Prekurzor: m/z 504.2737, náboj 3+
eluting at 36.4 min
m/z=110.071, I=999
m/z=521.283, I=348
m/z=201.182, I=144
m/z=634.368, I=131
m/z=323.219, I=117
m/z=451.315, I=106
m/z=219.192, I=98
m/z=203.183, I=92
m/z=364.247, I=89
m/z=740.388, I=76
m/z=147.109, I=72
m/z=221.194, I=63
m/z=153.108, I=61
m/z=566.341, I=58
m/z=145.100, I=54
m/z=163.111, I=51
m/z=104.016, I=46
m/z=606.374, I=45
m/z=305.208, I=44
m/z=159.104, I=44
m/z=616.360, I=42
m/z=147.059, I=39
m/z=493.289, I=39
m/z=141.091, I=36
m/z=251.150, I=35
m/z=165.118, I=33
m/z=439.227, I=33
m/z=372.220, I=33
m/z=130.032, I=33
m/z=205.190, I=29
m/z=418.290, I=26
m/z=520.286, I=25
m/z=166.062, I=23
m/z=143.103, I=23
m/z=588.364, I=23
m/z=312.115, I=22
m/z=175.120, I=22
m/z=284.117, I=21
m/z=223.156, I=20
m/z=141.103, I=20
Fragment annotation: y1 at 451.315; y3 at 740.388; y4++ at 439.227; b2 at 521.283; b3 at 634.368; b3-H2O at 616.360; a2 at 493.289; a3 at 606.374; int IH-CO at 223.156; int IH at 251.150; H immonium at 110.071
Match: (+304.21)-DTIHC(+57.02)EK(+304.21)
Estimated confidence: 95%
Mods: an iTRAQ 8-plex tag on the N-terminus, carbamidomethylation on C5 and an iTRAQ 8-plex tag on K7
Theoretical neutral mass: 1509.8071 Da
Error: -5.2 ppm
Cleavages seen: 4 of 6
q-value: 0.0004
Observed mass: 1509.799 Da

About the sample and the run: Derived from Capra hircus. Digest: trypsin. The experiment used Q Exactive HF as its mass spectrometer.